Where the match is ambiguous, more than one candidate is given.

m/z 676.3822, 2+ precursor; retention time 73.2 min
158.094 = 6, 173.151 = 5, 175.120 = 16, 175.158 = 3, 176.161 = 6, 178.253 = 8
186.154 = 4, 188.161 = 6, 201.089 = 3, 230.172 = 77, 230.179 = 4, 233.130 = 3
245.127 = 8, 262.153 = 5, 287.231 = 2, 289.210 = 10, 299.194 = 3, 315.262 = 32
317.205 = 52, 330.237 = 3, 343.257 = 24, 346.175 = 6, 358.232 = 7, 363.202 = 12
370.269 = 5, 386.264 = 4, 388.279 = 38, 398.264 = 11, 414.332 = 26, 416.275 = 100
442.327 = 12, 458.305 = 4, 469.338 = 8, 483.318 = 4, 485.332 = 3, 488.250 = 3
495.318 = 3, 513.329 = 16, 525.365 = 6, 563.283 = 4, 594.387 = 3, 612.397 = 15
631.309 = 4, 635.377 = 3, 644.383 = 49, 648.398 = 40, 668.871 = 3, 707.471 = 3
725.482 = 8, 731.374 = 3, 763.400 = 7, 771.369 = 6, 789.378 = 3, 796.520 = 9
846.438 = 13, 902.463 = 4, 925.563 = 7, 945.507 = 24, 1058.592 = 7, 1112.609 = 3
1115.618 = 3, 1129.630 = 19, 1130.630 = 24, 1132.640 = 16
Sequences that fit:
1. [TMT6plex]-IVM[Oxidation]SIAETSR (confidence 0.99)
Mods: a TMT 6/10/11-plex tag on the N-terminus and oxidation on M3
Formula: C54[13C]4H103N14[15N]O19S
Calculated monoisotopic mass: 1350.7380 Da
Mass error: +8.8 ppm
Explained intensity: 44%
Bonds covered: 7 of 9
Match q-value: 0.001
Protein's organism: Desulfitobacterium hafniense
Stretches of unproven order: S4-I5, A6-E7
Identified fragments: 175.120 y1; 262.153 y2; 363.202 y3; 563.283 y5; 763.400 y7; 343.257 b1; 442.327 b2; 158.094 y1-NH3; 245.127 y2-NH3; 346.175 y3-NH3; 846.438 y8-CH4SO; 945.507 y9-CH4SO; 525.365 b3-CH4SO; 612.397 b4-CH4SO; 725.482 b5-CH4SO; 796.520 b6-CH4SO; 925.563 b7-CH4SO; 315.262 a1; 414.332 a2; 644.383 precursor-CH4SO 2+; 230.172 intact tag

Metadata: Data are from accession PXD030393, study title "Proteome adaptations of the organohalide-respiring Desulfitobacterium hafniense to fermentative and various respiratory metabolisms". Organism(s): Desulfitobacterium hafniense DCB-2. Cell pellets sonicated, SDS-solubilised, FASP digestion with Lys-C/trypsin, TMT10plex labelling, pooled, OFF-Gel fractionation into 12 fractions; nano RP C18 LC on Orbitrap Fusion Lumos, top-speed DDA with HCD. Sample details: strain: DCB-2; material: cells; extract: OFF-Gel peptide fraction; fraction: 07. Protease for the digest: trypsin. Instrument = Orbitrap Fusion Lumos; fragmentation = HCD.